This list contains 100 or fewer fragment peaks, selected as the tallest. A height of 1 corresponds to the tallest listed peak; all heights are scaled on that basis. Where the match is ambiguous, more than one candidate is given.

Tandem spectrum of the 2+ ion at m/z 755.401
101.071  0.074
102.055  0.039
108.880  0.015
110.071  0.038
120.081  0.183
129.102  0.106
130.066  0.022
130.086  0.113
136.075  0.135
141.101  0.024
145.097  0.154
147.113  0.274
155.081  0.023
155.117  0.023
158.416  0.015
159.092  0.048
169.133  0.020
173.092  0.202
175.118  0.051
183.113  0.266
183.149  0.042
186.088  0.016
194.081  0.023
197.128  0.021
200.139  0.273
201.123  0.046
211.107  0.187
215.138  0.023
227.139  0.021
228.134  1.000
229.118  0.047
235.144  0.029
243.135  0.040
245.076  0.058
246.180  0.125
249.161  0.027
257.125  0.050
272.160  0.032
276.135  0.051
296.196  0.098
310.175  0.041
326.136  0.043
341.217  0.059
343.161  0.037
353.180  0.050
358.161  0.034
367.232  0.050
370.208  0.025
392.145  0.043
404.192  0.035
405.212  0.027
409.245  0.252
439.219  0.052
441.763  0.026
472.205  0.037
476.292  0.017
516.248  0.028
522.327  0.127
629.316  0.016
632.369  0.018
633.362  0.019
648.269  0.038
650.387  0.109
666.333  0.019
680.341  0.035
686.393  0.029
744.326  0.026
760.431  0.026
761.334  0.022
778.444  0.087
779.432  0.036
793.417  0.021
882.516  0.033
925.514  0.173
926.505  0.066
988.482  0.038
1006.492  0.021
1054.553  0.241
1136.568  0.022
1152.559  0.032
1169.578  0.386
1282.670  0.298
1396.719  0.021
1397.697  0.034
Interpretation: LNLDEFQQLYVK (confidence 99%)
PTMs: none | Formula: C70H108N16O21 | Theoretical neutral mass: 1508.7875 Da | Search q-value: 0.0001 | Protein match: Visinin-like protein 1 (vsnl1a, F6NI63) | Residues: 43-54 | Organism: Danio rerio | Neutral mass: 1508.787 Da | Residues whose order the peaks leave open: none
Fragment annotation:
101.071  imm Q
102.055  imm E
120.081  imm F
129.102  y1-H2O
130.086  y1-NH3
136.075  imm Y
147.113  y1
200.139  a2
201.123  internal LD-CO
211.107  b2-NH3
228.134  b2
229.118  internal LD
245.076  internal DE
246.180  y2
257.125  internal QQ
276.135  internal FQ
341.217  b3
343.161  internal NLD
358.161  internal LDE
370.208  internal QQL
392.145  internal DEF
404.192  internal FQQ
405.212  internal QLY
409.245  y3
439.219  b4-NH3
472.205  internal NLDE
522.327  y4
633.362  y5-NH3
650.387  y5
778.444  y6
925.514  y7
988.482  b8
1054.553  y8
1152.559  y9-NH3
1169.578  y9
1282.670  y10
1396.719  y11

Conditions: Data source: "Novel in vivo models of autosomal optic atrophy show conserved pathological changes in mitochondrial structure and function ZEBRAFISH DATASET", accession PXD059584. Sampled organism(s): Danio rerio. Experimental condition: material: larval heads. Digest: trypsin. Tandem mass spectra were obtained on Q Exactive. Processing: isotope clusters collapsed and converted to charge 1; other peaks left as measured.